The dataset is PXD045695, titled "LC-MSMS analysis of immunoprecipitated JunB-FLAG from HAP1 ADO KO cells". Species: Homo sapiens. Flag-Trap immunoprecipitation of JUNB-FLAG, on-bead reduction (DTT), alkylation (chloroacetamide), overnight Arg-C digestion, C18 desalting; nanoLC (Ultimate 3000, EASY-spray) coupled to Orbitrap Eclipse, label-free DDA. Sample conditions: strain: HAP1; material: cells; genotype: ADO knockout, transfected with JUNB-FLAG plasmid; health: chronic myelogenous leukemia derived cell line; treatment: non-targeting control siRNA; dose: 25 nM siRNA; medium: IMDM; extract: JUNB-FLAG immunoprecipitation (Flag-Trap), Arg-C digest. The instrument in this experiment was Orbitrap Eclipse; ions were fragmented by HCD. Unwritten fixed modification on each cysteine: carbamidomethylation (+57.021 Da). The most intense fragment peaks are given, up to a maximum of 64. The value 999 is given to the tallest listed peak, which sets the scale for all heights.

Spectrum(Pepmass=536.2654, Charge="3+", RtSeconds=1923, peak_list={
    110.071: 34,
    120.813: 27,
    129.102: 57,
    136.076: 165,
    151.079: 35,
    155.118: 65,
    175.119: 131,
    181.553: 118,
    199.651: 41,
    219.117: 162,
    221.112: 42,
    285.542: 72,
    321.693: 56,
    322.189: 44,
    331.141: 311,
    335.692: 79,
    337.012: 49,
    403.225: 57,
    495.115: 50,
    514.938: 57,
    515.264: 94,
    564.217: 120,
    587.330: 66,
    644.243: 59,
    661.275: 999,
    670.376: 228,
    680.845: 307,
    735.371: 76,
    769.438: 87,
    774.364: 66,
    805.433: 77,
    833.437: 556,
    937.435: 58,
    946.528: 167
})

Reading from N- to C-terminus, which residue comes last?
R, that is, arginine.

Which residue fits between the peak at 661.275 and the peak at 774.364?
The gap amounts to 113.089; the matching residue is leucine or isoleucine (L/I) at residue mass 113.084.

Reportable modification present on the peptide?
Yes, the following: oxidation on M1.

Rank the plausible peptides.
M[+15.9949]VPRAVYLPNCDR (confidence 0.99)

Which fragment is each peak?
mz,ion
136.08,immonium Y
175.12,y1
219.12,a2
331.14,y5++
335.69,b6++
514.94,p-CH4SO+++
564.22,y4
587.33,int. PRAVY
644.24,y5-NH3
661.28,y5
670.38,b6
680.85,y11++
769.44,b7-CH4SO
774.36,y6
833.44,b7
937.44,y7
946.53,b8

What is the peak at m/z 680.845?
m/z 680.845 is y11++: the last 11 residues (PRAVYLPNCDR), charge 2+.

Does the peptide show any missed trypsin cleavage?
1: after R4.